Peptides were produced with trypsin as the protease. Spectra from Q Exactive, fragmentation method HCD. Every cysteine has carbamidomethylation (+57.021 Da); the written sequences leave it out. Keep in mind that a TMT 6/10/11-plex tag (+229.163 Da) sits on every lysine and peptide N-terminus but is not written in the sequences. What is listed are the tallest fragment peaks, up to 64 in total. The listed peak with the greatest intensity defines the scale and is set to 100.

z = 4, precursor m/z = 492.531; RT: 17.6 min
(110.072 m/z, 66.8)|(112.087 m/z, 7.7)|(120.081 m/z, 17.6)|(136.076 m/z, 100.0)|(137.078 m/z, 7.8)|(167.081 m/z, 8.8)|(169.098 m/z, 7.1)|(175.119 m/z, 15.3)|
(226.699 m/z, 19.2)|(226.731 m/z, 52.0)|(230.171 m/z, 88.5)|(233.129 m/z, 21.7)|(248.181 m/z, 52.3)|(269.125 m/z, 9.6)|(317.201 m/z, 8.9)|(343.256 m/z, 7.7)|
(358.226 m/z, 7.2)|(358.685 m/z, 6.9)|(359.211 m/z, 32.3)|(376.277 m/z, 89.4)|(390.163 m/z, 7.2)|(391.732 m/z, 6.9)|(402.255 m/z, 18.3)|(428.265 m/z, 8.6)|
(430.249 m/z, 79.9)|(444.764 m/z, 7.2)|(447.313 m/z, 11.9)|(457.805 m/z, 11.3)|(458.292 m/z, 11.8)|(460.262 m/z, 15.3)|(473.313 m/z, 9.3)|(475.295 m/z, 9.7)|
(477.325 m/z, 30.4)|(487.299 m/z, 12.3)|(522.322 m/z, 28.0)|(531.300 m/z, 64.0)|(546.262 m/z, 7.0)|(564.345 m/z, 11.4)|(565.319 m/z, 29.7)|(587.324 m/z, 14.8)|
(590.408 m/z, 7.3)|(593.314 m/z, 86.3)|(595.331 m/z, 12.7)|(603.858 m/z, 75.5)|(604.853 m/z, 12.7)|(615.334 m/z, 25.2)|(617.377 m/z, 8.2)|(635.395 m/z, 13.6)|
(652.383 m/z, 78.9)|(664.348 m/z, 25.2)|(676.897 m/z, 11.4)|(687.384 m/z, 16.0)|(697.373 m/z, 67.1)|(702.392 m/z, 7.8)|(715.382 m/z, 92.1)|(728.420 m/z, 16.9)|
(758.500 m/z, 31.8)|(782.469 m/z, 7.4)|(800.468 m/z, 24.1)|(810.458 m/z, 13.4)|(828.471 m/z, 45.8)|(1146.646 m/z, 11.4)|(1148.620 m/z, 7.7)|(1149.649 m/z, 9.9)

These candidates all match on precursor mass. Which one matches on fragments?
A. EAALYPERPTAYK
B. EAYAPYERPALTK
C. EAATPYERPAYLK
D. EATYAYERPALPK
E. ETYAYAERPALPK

B, peptide EAYAPYERPALTK.

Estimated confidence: probable, 90%
Matched peaks:
376.28	y1
477.33	y2
590.41	y3
758.50	y5
457.81	y6(2+)
522.32	y7(2+)
603.86	y8(2+)
652.38	y9(2+)
359.21	b1
430.25	b2
593.31	b3
664.35	b4
402.26	a2
565.32	a3
169.10	internal AP
390.16	internal PYE
546.26	internal PYER
112.09	imm. R-NH3
136.08	imm. Y
230.17	cleaved tag
137.08	imm. Y M+1